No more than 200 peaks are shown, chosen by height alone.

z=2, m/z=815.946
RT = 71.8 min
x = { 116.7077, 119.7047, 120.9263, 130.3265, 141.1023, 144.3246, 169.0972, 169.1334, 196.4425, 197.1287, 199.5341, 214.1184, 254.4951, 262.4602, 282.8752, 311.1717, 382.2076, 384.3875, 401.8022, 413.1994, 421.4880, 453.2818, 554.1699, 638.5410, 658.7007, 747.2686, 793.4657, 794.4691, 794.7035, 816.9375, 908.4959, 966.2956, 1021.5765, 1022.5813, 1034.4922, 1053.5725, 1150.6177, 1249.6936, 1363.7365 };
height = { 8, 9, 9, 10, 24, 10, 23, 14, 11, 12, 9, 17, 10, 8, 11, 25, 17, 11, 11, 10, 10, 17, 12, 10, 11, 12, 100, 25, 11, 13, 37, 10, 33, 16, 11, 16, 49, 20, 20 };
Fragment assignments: 793.4657 -> y(7), 908.4959 -> y(8), 1021.5765 -> y(9), 1150.6177 -> y(10), 1249.6936 -> y(11), 1363.7365 -> y(12), 169.0972 -> b(2), 382.2076 -> b(4), 141.1023 -> a(2), 169.1334 -> internal PV-28, 197.1287 -> internal PV, 214.1184 -> internal VN, 311.1717 -> internal PVN, 794.4691 -> y(7)+i, 1022.5813 -> y(9)+i
First choice: APVNVEIDPTIHGIR, probability 99%
Mods: none; Monoisotopic mass: 1629.8839 Da; Share of listed intensity explained: 62%; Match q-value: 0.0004; Source protein: Keratin, type II cytoskeletal 8-like (LOC115583920, A0A671XHD7); Organism: Sparus aurata; Measured neutral mass: 1629.877 Da; Residues the ladder does not order: A1-P2, P9-R15

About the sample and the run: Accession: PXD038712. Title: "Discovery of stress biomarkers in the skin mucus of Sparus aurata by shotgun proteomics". In terms of species, the sample is from Sparus aurata. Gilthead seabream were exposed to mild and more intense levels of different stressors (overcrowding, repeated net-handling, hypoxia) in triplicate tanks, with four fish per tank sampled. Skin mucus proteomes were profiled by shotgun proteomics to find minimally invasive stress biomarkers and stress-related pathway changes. Sample details: material: skin mucus; treatment: hypoxia. Cleavage enzyme: trypsin. Instrument of acquisition: Q Exactive.